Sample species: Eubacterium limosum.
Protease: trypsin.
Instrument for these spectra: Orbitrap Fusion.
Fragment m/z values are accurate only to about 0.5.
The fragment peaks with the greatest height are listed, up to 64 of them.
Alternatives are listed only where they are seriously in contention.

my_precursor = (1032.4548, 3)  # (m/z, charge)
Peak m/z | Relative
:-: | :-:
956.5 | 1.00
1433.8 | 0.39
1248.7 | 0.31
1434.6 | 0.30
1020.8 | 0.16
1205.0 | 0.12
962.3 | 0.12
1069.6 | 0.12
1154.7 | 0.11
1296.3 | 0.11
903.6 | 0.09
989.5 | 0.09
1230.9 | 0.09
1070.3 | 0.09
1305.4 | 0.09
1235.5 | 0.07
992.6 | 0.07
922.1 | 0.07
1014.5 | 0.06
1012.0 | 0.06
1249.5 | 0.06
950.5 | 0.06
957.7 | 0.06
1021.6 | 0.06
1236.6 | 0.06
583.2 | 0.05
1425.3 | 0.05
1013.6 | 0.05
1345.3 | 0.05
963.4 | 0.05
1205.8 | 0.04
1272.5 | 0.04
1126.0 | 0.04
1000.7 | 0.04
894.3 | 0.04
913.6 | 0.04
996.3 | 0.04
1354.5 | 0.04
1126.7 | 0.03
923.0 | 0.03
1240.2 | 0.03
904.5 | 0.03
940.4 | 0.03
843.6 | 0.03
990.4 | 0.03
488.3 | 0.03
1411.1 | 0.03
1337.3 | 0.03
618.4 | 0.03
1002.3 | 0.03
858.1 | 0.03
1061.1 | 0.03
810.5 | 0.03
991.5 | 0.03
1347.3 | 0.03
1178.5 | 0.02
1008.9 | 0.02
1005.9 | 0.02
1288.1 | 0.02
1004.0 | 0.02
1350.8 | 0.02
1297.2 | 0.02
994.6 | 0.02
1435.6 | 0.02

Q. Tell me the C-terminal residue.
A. R = arginine.

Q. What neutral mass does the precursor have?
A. The m/z less the proton mass (1.00728), all multiplied by 3, is 3094.343 Da.

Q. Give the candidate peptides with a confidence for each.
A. QTPC(cam)LSTGIC(cam)GDC(cam)HSADC(cam)IC(cam)SNIVITR
Conf.: 0.99

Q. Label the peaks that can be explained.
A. 956.5 y25^3, 1433.8 y25^2, 1248.7 y22^2, 1205.0 y21^2, 962.3 y8, 1069.6 y18^2, 1154.7 y20^2, 1296.3 y23-H2O^2 or b23-NH3^2, 903.6 y15^2, 989.5 y17^2, 1305.4 y23^2, 1235.5 y10, 1236.6 y10 M+1, 963.4 y8 M+1, 1272.5 b12-H2O, 1126.0 y19^2, 488.3 y4, 1350.8 y11

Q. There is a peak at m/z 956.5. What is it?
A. The ion at m/z 956.5 is y25^3, corresponding to the last 25 residues (PCLSTGICGDCHSADCICSNIVITR), charge 3+.

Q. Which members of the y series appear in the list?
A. y4, y8, y10, y11, y15, y17, y18, y19, y20, y21, y22, y23 and y25.

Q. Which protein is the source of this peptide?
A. Lactate utilization protein (B2M23_00975, A0AAC9QRI2), residues 166 to 192.